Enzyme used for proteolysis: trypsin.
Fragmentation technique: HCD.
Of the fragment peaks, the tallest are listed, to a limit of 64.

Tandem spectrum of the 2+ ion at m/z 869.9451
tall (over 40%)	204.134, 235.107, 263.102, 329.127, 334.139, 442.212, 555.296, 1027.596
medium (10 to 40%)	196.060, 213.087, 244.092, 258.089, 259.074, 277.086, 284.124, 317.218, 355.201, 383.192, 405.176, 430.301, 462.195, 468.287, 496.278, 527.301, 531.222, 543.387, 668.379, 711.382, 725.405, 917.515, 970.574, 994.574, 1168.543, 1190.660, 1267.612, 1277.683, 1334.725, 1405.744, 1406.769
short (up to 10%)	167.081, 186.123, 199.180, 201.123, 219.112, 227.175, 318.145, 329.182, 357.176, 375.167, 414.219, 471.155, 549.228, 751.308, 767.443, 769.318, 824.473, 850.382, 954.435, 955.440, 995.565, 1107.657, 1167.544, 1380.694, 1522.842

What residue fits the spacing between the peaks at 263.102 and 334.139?
Between the peaks lies a gap of 71.037, matching alanine (A), for which the residue mass is 71.037.

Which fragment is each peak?
186.12 y(2)-18
199.18 LI-28 internal
204.13 y(2)
219.11 FA internal
227.18 LI internal
235.11 a(2)
258.09 PC[+57.0215] internal
263.10 b(2)
317.22 y(3)
329.13 PC[+57.0215]A internal
334.14 b(3)
405.18 b(4)
430.30 y(4)
442.21 PC[+57.0215]AL internal
462.20 b(5)
531.22 b(6)-18
543.39 y(5)
549.23 b(6)
555.30 PC[+57.0215]ALI internal
668.38 PC[+57.0215]ALII internal
751.31 b(8)-18
769.32 b(8)
970.57 y(9)
1027.60 y(10)
1190.66 y(11)
1277.68 y(12)
1405.74 y(14)

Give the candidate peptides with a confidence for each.
DFAAGSYGVPC[+57.0215]ALIIGK
ID confidence: 0.99

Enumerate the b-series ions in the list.
b2, b3, b4, b5, b6 and b8.

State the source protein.
DapD protein (dapD, Q6MM68, Bdellovibrio bacteriovorus), residues 235 to 251.

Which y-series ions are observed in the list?
y2, y3, y4, y5, y9, y10, y11, y12 and y14.